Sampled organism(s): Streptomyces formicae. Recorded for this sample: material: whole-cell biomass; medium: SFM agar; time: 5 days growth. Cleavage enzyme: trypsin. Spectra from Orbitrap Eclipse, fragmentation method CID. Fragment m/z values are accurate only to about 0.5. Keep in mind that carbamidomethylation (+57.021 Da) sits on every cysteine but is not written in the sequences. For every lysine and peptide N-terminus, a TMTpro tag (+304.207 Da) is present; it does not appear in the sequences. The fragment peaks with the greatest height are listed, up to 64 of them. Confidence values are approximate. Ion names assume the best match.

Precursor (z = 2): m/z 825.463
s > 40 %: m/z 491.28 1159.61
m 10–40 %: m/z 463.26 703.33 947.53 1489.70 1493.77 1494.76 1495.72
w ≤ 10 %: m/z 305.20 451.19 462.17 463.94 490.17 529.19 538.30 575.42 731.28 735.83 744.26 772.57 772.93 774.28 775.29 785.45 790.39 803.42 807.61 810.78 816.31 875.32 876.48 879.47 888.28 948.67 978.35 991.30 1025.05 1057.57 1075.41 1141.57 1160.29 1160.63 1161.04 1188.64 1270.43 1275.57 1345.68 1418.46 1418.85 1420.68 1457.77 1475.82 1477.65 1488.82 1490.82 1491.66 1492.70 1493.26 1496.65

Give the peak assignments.
y11 at 1159.61, b1 at 491.28, y9 at 947.53, a1 at 463.26, b3 at 703.33, p-H2O++ at 816.31, y8 at 876.48, b8 at 1188.64, b11-H2O at 1457.77, y9 M+1 at 948.67, b11 at 1475.82

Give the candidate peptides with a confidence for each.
{"WPDATSLLSTVR": "99%"}

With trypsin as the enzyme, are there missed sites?
There are none.

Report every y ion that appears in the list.
y8, y9 and y11.